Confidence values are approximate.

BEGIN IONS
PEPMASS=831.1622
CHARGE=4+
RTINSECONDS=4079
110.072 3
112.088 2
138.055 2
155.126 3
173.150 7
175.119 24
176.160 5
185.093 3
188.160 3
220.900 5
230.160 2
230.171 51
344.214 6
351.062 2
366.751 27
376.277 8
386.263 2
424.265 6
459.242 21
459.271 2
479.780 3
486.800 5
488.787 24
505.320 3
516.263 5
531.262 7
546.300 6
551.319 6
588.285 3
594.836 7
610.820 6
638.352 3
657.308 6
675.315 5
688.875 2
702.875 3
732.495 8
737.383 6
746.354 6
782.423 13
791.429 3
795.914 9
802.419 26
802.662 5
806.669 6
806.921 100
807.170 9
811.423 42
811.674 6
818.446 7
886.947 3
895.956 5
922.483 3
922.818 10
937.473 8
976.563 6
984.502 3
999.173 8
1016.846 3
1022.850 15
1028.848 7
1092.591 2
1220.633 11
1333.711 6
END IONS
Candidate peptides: {"(tmt)-NDGVK(tmt)ESSES(ph)TNTTIEDEDTK(tmt)VR": 0.65, "(tmt)-NDGVK(tmt)ESSESTNTT(ph)IEDEDTK(tmt)VR": 0.10, "(tmt)-NDGVK(tmt)ESSESTNT(ph)TIEDEDTK(tmt)VR": 0.10, "(tmt)-NDGVK(tmt)ESSEST(ph)NTTIEDEDTK(tmt)VR": 0.10}
The site of the modification is ambiguous.
Fragment ions (first sequence): 230.171 is cleaved tag | 366.751 is y4^2 | 488.787 is y6^2 | 175.119 is y1 | 459.242 is b2 | 1220.633 is y8 | 732.495 is y4 | 594.836 is b7^2 | 737.383 is b10-98^2 | 344.214 is b1 | 806.669 is parent-98^4 | 976.563 is y6 | 551.319 is b6^2 | 610.820 is y8^2 | 546.300 is y7^2 | 1333.711 is y9 | 424.265 is y5^2 | 516.263 is b3 | 486.800 is b5^2 | 638.352 is b8^2 | 479.780 is y6-18^2 | 702.875 is b9^2 | 112.088 is imm R-17

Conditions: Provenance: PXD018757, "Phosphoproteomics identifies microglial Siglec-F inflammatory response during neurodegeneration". Source species: Mus musculus. Sample conditions: method: TMT labelled, phosphopeptide enrichment, LC-MS/MS. Enzyme used for proteolysis: trypsin. The fragments were produced by HCD.